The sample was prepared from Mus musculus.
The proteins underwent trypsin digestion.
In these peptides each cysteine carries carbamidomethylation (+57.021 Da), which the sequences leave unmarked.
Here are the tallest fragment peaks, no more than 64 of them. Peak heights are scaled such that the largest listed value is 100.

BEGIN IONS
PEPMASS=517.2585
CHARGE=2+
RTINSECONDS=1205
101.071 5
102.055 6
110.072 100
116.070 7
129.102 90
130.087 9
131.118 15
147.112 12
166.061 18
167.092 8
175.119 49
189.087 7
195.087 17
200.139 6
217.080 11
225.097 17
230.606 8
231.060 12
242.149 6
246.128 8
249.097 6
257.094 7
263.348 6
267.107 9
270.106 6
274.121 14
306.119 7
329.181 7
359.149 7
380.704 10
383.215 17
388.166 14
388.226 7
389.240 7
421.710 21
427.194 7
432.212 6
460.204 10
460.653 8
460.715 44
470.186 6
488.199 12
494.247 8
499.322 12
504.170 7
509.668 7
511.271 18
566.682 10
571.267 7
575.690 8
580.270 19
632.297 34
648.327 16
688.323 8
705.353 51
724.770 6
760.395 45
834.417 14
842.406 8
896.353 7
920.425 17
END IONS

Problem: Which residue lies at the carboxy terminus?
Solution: Arginine, i.e. R.

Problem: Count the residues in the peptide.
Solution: 8 residues long.

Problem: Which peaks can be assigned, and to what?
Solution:
- 175.119: y1
- 388.226: y3
- 632.297: y5
- 760.395: y6
- 380.704: y6²⁺
- 920.425: y7
- 460.715: y7²⁺
- 274.121: b2
- 246.128: a2
- 102.055: immonium E

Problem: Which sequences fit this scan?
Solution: ICKDEVNR (95%)

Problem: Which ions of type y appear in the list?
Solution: y1, y3, y5, y6 and y7.

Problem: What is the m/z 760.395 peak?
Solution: The signal at m/z 760.395 corresponds to y6, namely the last 6 residues (KDEVNR), charge 1+.

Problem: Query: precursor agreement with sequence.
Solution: From the calculated m/z, 517.2584, an error of +0.2 ppm follows.

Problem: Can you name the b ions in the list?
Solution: b2.